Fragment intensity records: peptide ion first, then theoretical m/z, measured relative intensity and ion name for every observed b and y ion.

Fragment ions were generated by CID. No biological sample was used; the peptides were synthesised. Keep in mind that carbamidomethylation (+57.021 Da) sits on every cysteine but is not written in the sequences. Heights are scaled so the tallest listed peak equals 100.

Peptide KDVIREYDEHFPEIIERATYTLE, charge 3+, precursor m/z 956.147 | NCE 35
716.846,100.0 = b11++
1434.747,56.2 = y12
1019.516,33.8 = b8
643.312,22.5 = b10++
717.877,22.1 = y12++
1253.124,22.1 = b20++
924.462,19.6 = y15++
829.894,14.4 = b13++
1303.648,11.8 = b21++
886.436,10.9 = b14++
1171.592,9.8 = b19++
1095.568,9.1 = y9
1432.686,9.0 = b11
1121.069,7.6 = b18++
1285.617,6.9 = b10
1208.652,6.0 = y10
982.484,5.8 = y8
859.941,5.8 = y14++
1007.499,5.6 = b16++
1085.550,4.6 = b17++
1148.558,4.5 = b9
853.441,4.5 = y7
942.978,4.3 = b15++
1581.816,4.1 = y13
1369.669,3.9 = y22++
791.412,3.4 = y13++
1337.695,3.1 = y11
765.373,2.9 = b12++
1360.190,2.8 = b22++
525.255,2.5 = y4
904.489,2.5 = b7
1312.156,2.3 = y21++
612.383,1.8 = b5
741.425,1.5 = b6
626.303,1.2 = y5
1063.507,1.2 = y17++
362.192,1.2 = y3
510.261,1.1 = b8++
1206.079,0.9 = y19++
697.340,0.8 = y6
1128.029,0.7 = y18++
1262.621,0.6 = y20++
548.288,0.5 = y9++
981.976,0.4 = y16++
669.351,0.4 = y11++
456.282,0.3 = b4
574.783,0.3 = b9++
427.224,0.3 = y7++
343.198,0.2 = b3
604.830,0.2 = y10++
1847.917,0.2 = y15
371.216,0.2 = b6++
491.746,0.1 = y8++
1658.781,0.1 = b13
452.748,0.1 = b7++
1718.875,0.1 = y14
1962.944,0.1 = y16

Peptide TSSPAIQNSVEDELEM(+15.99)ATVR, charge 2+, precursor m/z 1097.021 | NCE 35
959.465,100.0 = y17++
1079.504,64.2 = y9
1002.981,52.6 = y18++
1208.546,47.9 = y10
1636.748,46.9 = y14
1508.690,41.5 = y13
1394.647,30.5 = y12
722.350,29.2 = y6
1307.615,21.7 = y11
964.477,19.8 = y8
835.434,18.5 = y7
593.308,15.7 = y5
985.495,10.8 = b10
446.272,9.7 = y4
1229.564,9.1 = b12
1749.832,8.9 = y15
557.293,8.2 = b6
1471.691,7.3 = b14
375.235,7.1 = y3
1600.734,6.3 = b15
1358.607,5.6 = b13
799.394,5.5 = b8
875.420,5.4 = y15++
1818.806,5.3 = b17
685.352,4.4 = b7
1114.537,4.2 = b11
1747.769,4.0 = b16
886.427,3.7 = b9
1919.854,3.5 = b18
444.209,3.3 = b5
1820.870,2.2 = y16
818.878,1.8 = y14++
754.849,1.4 = y13++
373.172,0.8 = b4
1917.922,0.6 = y17
654.311,0.6 = y11++
604.777,0.3 = y10++

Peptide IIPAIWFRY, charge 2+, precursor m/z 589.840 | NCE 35
476.756,100.0 = y7++
952.504,19.8 = y7
227.175,5.1 = b2
671.330,4.1 = y4
499.303,3.6 = b8++
997.598,3.0 = b8
508.349,2.8 = b5
485.251,2.4 = y3
784.414,1.2 = y5
694.429,1.1 = b6
533.298,0.9 = y8++
182.081,0.7 = y1
395.265,0.7 = b4
338.182,0.6 = y2
841.497,0.6 = b7
855.451,0.3 = y6
392.711,0.1 = y5++
324.228,0.1 = b3
428.229,0.1 = y6++
1065.588,0.1 = y8

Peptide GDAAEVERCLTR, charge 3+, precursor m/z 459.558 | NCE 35
602.809,100.0 = y10++
531.772,92.0 = y8++
567.290,57.3 = y9++
467.250,30.4 = y7++
417.716,20.5 = y6++
414.696,14.3 = b8++
444.173,12.2 = b5
244.093,10.2 = b3
173.056,10.1 = b2
353.195,8.6 = y5++
315.130,8.2 = b4
549.281,6.8 = y4
543.241,5.1 = b6
601.777,4.3 = b11++
389.251,3.7 = y3
551.253,3.2 = b10++
276.167,3.1 = y2
494.711,2.0 = b9++
672.284,1.9 = b7
175.119,1.6 = y1
660.322,0.7 = y11++
195.129,0.5 = y3++
828.385,0.5 = b8
275.144,0.4 = y4++

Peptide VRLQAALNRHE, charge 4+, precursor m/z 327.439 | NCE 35
405.714,100.0 = y7++
370.196,38.7 = y6++
351.193,27.3 = y9+++
256.177,18.3 = b2
334.677,11.3 = y5++
249.163,10.9 = b4++
526.286,9.3 = y9++
270.812,6.4 = y7+++
369.261,4.2 = b3
284.682,3.9 = b5++
285.119,3.9 = y2
497.319,3.5 = b4
185.134,2.9 = b3++
128.592,2.5 = b2++
469.744,2.5 = y8++
247.133,2.3 = y6+++
148.060,2.0 = y1
278.135,1.5 = y4++
555.263,1.5 = y4
341.545,1.4 = b9+++
313.498,1.1 = y8+++
568.357,1.0 = b5
143.063,0.7 = y2++
511.815,0.6 = b9++
441.220,0.4 = y3
668.347,0.3 = y5
320.200,0.2 = b6++
403.227,0.1 = y10+++
223.454,0.1 = y5+++
376.742,0.1 = b7++
221.114,0.1 = y3++
639.394,0.1 = b6
433.764,0.1 = b8++
739.385,0.1 = y6
810.422,0.1 = y7

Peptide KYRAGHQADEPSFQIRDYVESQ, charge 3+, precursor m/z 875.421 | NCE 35
1196.078,100.0 = b20++
1131.556,69.7 = b19++
514.257,41.6 = b9++
1000.490,40.1 = b17++
578.778,31.7 = b10++
1239.594,29.8 = b21++
1082.022,19.6 = b18++
1156.549,16.9 = b10
1027.507,16.4 = b9
1468.707,12.6 = y12
734.857,12.3 = y12++
864.926,11.4 = b15++
1248.581,10.7 = y21++
808.384,9.4 = b14++
896.411,9.3 = y7
1597.749,8.4 = y13
713.384,8.1 = b6
1009.495,7.9 = y8
505.251,7.9 = y8++
942.977,7.3 = b16++
744.355,7.2 = b13++
799.378,6.9 = y13++
456.744,6.6 = b8++
670.821,6.2 = b12++
1137.553,6.1 = y9
1167.049,4.9 = y20++
1088.998,4.4 = y19++
421.225,4.3 = b7++
841.443,3.4 = b7
625.283,3.4 = y5
448.267,3.3 = b3
1284.622,3.2 = y10
1371.654,2.5 = y11
357.196,2.2 = b6++
956.440,2.2 = y16++
912.480,1.8 = b8
363.151,1.8 = y3
1024.969,1.8 = y17++
1053.480,1.7 = y18++
740.310,1.7 = y6
1712.776,1.7 = y14
686.331,1.6 = y11++
576.325,1.5 = b5
462.219,1.2 = y4
1783.813,1.0 = y15
627.305,1.0 = b11++
519.304,0.7 = b4
1253.602,0.6 = b11
292.166,0.3 = b2
1487.703,0.3 = b13
1340.634,0.2 = b12
260.156,0.1 = b4++
892.410,0.1 = y15++
1615.761,0.1 = b14
288.666,0.1 = b5++

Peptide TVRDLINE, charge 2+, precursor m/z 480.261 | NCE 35
698.420,100.0 = b6
262.103,49.2 = y2
812.462,38.2 = b7
406.735,19.8 = b7++
759.400,14.0 = y6
585.336,11.9 = b5
472.251,11.4 = b4
148.060,8.1 = y1
375.187,7.7 = y3
357.224,4.0 = b3
201.123,3.6 = b2
603.298,2.8 = y5
488.271,0.3 = y4
380.203,0.3 = y6++
429.738,0.2 = y7++
858.468,0.1 = y7

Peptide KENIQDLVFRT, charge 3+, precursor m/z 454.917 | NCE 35
423.235,100.0 = y3
522.303,84.0 = y4
470.759,49.5 = b8++
421.224,47.1 = b7++
622.343,30.9 = b10++
728.357,29.5 = b6
841.441,21.0 = b7
364.682,14.2 = b6++
261.655,12.7 = y4++
485.272,10.5 = b4
750.414,10.3 = y6
307.169,7.5 = b5++
613.330,6.8 = b5
318.197,5.8 = y5++
439.740,5.8 = y7++
375.711,4.9 = y6++
276.167,4.9 = y2
635.388,4.1 = y5
544.293,4.0 = b9++
212.121,1.8 = y3++
372.188,1.6 = b3
940.510,0.9 = b8
258.145,0.6 = b2
553.304,0.5 = y9++
496.282,0.5 = y8++
617.825,0.5 = y10++
243.140,0.3 = b4++
878.473,0.1 = y7